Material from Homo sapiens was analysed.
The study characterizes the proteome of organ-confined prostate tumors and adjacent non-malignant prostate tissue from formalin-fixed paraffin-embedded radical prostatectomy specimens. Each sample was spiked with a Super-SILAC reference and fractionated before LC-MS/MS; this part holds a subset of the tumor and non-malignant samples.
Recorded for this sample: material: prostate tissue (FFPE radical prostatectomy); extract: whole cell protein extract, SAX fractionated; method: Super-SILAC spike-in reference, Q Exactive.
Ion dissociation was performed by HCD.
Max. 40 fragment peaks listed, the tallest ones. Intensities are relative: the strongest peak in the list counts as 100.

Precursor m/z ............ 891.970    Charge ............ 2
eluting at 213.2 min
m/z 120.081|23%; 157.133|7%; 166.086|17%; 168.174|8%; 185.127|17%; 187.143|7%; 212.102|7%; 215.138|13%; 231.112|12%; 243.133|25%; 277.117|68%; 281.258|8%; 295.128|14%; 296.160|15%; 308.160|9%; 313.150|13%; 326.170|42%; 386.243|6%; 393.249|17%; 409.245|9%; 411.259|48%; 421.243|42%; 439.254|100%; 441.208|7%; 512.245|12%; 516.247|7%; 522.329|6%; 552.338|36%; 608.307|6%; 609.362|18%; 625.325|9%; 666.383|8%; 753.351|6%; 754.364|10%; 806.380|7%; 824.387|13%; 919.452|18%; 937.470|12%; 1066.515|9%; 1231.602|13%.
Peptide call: (pyro)-QLTLLGGPTPNTGAALEF
Est. probability: 90%
PTMs: cyclisation to pyroglutamate on the N-terminus | Chemical formula: C81H127N19O26 | Matched intensity: 80% | Species: Homo sapiens
Ions assigned: 166.09 (y1) | 295.13 (y2) | 919.45 (y9) | 1231.60 (y13) | 326.17 (b3) | 439.25 (b4) | 552.34 (b5) | 609.36 (b6) | 666.38 (b7) | 277.12 (y2-H2O) | 308.16 (b3-H2O) | 421.24 (b4-H2O) | 411.26 (a4) | 157.13 (int. AL-CO) | 185.13 (int. AL) | 187.14 (int. LT-CO) | 212.10 (int. PN) | 215.14 (int. LT) | 243.13 (int. LE) | 296.16 (int. PTP) | 313.15 (int. TPN) | 441.21 (int. PNTGA) | 512.25 (int. PNTGAA) | 120.08 (Imm-F)